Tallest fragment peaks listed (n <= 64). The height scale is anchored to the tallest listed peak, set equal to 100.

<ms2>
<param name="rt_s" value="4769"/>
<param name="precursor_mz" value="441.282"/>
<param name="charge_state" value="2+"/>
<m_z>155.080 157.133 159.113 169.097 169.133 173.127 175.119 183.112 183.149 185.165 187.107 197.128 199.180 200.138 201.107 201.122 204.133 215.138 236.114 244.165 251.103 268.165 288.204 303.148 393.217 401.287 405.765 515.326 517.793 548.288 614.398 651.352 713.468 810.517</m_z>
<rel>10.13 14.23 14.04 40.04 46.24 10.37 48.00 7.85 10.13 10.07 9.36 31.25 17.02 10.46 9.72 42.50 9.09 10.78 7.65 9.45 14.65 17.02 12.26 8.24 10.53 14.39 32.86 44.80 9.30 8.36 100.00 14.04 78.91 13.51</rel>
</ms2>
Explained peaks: 169.097: b2, 169.133: int(PV-28), 175.119: y1, 197.128: int(PV), 268.165: b3, 288.204: y2, 401.287: y3, 405.765: y7^2, 515.326: y4, 614.398: y5, 713.468: y6, 810.517: y7
Hits:
- APVVNILR | 99%
Calculated mass: 880.5494 Da
Backbone bonds with an ion: 7 of 7
From protein: Type 2 topoisomerase subunit A (gyrA, O67108)
Measured neutral mass: 880.549 Da
Order not fixed by the main ion series: none

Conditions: This sample is of Aquifex aeolicus origin. Sample conditions: strain: VF5; material: cells; medium: SME mineral medium with thiosulfate under H2/CO2; time: late exponential phase; extract: total protein extract (5% SDS), S-Trap digestion. Proteins were proteolysed with trypsin. Fragmentation: HCD; instrument: Q Exactive.